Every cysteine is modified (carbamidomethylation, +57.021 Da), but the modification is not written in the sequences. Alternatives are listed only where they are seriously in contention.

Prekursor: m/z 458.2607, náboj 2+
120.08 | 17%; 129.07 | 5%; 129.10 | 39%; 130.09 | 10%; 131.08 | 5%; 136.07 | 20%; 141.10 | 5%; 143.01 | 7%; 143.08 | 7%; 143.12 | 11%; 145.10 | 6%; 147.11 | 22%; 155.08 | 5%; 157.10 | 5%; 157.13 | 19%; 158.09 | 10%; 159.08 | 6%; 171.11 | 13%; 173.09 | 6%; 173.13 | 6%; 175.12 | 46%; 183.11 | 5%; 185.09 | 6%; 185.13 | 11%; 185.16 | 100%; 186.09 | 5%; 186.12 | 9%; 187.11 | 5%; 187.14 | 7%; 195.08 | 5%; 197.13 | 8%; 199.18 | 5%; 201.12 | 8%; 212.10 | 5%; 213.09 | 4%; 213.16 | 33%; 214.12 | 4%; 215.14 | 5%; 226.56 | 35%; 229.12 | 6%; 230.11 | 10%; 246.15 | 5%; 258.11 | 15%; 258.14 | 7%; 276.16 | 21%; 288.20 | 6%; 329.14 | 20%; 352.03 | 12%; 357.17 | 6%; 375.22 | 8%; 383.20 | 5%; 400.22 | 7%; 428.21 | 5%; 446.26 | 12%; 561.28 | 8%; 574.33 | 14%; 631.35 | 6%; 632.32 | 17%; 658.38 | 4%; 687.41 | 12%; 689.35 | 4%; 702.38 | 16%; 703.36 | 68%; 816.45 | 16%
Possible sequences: {"VLAADAVEK": "99%"}
Mods: none
Calculated monoisotopic mass: 914.5073 Da
Mass error: -0.5 ppm
Matched intensity: 48%
Cleavages seen: 8 of 8
Order not shown by the fragments: none
Ions assigned:
  129.10 y1-18
  130.09 y1-17
  147.11 y1
  185.16 a2
  213.16 b2
  258.11 int. AAD
  258.14 y2-18
  276.16 y2
  329.14 int. AADA
  357.17 int. ADAV
  375.22 y3
  400.22 y8-17(2+)
  446.26 y4
  561.28 y5
  632.32 y6
  703.36 y7
  816.45 y8

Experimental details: Enzymatic digestion was performed using trypsin. The instrument used was Orbitrap Exploris 480.